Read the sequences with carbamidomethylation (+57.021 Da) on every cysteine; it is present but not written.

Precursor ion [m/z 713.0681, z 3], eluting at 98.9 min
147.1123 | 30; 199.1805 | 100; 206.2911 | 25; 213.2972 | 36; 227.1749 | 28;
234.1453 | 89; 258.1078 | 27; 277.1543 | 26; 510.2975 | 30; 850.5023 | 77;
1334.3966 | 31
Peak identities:
147.1123: y1 +K
234.1453: y2 +S
510.2975: y4 +YL
850.5023: y8
227.1749: b2 +LL
199.1805: a2
258.1078: int. QE
277.1543: int. YI
Suggested sequence: LLQEYIDKNGIGGLLYLSK
Estimated confidence: high
Modified residues: none
Calculated mass: 2136.1831 Da
Precursor mass error: -0.3 ppm
Share of listed intensity explained: 81%
Backbone bonds with an ion: 5 of 18
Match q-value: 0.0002

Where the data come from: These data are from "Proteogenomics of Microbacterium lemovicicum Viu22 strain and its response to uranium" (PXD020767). In terms of species, the sample is from Microbacterium sp. LEw-1055. Sample details: strain: Viu22. Protein digestion was performed with trypsin. Instrument of acquisition: Q Exactive HF.